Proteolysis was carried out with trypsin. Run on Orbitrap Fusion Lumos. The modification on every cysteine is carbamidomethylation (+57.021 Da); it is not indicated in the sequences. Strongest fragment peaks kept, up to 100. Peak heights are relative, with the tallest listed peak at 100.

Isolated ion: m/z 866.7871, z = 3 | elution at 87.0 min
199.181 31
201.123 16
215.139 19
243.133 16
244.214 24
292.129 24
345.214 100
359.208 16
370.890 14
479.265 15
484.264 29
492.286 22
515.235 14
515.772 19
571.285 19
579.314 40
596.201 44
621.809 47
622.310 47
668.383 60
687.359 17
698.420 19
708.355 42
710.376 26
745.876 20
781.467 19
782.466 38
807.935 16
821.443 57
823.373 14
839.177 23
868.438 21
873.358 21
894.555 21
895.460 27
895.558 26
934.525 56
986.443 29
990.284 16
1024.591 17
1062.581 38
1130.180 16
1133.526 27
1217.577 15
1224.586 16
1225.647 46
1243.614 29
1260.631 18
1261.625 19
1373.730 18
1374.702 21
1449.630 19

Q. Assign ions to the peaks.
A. 345.21 is y3, 492.29 is y4, 579.31 is y5, 708.36 is y6, 821.44 is y7, 934.53 is y8, 1062.58 is y9, 1225.65 is y10, 710.38 is b6, 895.46 is b8, 1260.63 is b11, 687.36 is b12^2, 571.29 is b10-18^2, 1243.61 is b11-17, 621.81 is b11-18^2, 622.31 is b11-17^2, 199.18 is a2, 215.14 is internal-TL, 243.13 is internal-IE, 292.13 is internal-YQ, 1261.63 is b11 iso1

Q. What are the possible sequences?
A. LIDRPDQGYTTLYQLIESFPTK
Reliability: firm
Other contenders: none

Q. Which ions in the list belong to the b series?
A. b6, b8, b11 and b12.

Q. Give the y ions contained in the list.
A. y3, y4, y5, y6, y7, y8, y9 and y10.